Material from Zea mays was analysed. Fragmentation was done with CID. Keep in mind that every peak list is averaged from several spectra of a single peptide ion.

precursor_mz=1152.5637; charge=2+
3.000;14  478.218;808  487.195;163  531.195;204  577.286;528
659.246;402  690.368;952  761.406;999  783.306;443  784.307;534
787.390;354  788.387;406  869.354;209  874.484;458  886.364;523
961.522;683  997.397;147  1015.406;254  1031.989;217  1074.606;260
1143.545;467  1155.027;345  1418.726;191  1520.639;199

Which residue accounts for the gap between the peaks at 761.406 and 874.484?
Measured gap 113.078 versus residue mass 113.084: a match to leucine or isoleucine (L/I).

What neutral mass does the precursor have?
Computed: 2303.113 Da. Method: (m/z − 1.00728) × 2.

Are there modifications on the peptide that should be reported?
Nope.

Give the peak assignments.
478.22 (y_4), 577.29 (y_5), 690.37 (y_6), 761.41 (y_7), 874.48 (y_8), 961.52 (y_9), 1074.61 (y_10), 1418.73 (y_13), 487.20 (b_4), 659.25 (b_6), 886.36 (b_8), 1015.41 (b_9), 997.40 (b_9-H2O), 1143.55 (p-H2O++)

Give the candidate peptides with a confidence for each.
* LEEDGDNIENTLSLALVDTSR: 0.99